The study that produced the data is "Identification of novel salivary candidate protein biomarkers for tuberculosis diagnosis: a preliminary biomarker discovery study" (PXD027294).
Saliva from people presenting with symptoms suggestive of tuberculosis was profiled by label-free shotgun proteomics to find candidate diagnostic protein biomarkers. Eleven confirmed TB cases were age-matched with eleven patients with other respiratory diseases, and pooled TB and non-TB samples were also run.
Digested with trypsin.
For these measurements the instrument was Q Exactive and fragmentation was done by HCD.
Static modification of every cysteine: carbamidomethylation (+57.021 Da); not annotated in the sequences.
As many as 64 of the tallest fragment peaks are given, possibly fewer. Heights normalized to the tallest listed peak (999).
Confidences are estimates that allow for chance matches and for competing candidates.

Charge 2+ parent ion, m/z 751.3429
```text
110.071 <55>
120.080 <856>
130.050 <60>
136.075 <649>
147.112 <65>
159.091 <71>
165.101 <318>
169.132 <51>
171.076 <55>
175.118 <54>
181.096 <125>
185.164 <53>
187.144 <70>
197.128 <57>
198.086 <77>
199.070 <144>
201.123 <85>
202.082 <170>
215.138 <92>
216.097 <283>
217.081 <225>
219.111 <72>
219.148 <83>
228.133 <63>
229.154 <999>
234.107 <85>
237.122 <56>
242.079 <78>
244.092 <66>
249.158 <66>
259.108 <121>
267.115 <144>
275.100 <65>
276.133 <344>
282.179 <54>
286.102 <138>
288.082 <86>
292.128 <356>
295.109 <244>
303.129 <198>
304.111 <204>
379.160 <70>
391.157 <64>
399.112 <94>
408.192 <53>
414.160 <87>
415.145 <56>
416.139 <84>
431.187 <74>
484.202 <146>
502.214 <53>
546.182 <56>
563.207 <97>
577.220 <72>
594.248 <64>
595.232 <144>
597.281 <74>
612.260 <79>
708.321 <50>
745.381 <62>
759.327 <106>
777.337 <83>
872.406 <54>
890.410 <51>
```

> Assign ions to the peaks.
234.107 → y2
612.260 → y5
276.133 → b2
391.157 → b3
563.207 → b5
777.337 → b7
216.097 → y2-H2O
217.081 → y2-NH3
303.129 → y3-H2O
304.111 → y3-NH3
431.187 → y4-H2O
594.248 → y5-H2O
595.232 → y5-NH3
708.321 → y6-NH3
259.108 → b2-NH3
546.182 → b5-NH3
759.327 → b7-H2O
872.406 → b8-H2O
187.144 → internal LT-CO
197.128 → internal LT-H2O
202.082 → internal SN
215.138 → internal LT
244.092 → internal QD
288.082 → internal DGD
292.128 → internal YQ
379.160 → internal YQS
416.139 → internal QDGD
120.080 → imm. F
136.075 → imm. Y

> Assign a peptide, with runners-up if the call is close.
FQDGDLTLYQSNT, probability 0.99

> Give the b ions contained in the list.
b2, b3, b5 and b7.